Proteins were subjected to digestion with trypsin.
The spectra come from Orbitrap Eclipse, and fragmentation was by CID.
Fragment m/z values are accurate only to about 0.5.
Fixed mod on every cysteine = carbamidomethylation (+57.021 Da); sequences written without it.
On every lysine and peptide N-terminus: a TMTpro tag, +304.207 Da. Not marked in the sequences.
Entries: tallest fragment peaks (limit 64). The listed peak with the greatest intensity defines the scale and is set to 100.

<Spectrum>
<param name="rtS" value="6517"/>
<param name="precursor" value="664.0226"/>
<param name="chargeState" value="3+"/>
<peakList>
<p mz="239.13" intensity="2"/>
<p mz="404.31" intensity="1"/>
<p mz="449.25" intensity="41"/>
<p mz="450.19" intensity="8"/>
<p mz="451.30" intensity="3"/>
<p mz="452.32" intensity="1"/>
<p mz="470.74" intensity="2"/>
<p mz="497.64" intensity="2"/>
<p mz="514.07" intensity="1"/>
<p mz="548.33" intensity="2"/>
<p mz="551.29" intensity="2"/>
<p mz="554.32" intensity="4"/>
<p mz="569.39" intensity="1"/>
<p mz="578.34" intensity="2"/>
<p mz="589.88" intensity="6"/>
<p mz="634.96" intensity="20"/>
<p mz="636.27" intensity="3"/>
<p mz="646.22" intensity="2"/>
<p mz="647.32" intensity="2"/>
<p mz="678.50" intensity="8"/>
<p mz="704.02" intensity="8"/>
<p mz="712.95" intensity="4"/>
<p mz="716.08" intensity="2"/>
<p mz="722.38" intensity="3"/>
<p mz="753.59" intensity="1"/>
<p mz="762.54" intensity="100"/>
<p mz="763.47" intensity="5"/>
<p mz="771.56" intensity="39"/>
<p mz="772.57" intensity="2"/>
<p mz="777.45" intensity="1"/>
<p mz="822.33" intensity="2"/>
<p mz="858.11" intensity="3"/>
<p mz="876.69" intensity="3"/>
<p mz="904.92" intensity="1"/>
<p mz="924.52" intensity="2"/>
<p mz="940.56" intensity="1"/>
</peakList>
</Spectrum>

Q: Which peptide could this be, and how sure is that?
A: MLDLYSQISSVPIGY
Confidence in the match: 99%

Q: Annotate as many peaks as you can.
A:
762.54	b11-H2O++
449.25	y4
771.56	b11++
634.96	b8++
678.50	b9++
450.19	y4 isotope
876.69	b13++
722.38	y7
636.27	a3
578.34	b7++
646.22	b3-H2O

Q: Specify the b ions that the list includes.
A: b7, b8, b9, b11 and b13.